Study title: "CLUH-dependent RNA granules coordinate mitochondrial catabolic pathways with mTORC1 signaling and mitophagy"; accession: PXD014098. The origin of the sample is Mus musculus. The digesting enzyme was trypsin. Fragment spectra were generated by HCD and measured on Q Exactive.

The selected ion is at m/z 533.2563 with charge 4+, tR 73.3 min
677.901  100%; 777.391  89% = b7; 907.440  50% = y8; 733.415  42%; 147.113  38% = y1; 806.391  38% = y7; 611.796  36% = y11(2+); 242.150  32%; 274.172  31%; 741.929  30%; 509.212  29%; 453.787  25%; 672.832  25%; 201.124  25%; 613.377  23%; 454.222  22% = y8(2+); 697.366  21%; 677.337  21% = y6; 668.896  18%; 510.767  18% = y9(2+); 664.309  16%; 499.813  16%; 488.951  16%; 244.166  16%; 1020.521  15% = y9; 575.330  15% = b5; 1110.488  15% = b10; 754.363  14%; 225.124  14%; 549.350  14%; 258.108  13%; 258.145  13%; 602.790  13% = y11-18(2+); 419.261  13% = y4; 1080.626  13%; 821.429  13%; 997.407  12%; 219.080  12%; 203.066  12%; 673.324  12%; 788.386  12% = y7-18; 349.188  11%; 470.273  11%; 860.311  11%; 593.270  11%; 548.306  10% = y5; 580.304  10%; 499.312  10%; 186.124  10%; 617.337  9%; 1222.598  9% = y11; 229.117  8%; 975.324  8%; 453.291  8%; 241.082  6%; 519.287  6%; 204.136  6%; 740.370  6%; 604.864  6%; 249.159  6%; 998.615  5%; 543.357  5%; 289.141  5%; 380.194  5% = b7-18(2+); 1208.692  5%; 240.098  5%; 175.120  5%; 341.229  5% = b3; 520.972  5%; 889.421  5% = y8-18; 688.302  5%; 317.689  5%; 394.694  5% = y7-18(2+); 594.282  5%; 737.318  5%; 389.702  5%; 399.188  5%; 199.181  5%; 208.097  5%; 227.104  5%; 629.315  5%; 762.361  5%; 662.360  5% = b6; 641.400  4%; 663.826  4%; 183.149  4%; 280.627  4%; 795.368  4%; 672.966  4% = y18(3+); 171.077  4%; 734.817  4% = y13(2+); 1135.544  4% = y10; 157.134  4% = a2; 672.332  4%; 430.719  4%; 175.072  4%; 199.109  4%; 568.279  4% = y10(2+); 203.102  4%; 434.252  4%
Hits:
- LARAYSDMSDLTEEESGKK - firm, 99%
Monoisotopic mass: 2128.9947 Da | Precursor error: +0.7 ppm | Explained intensity: 34% | Bonds covered: 14 of 18 | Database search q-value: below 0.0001 | Protein match: Regulator of microtubule dynamics protein 3 (Rmdn3, Q3UJU9) | Species: Mus musculus | Observed mass: 2128.996 Da | Order not fixed by the main ion series: A2-R3, A4-Y5, S16-K18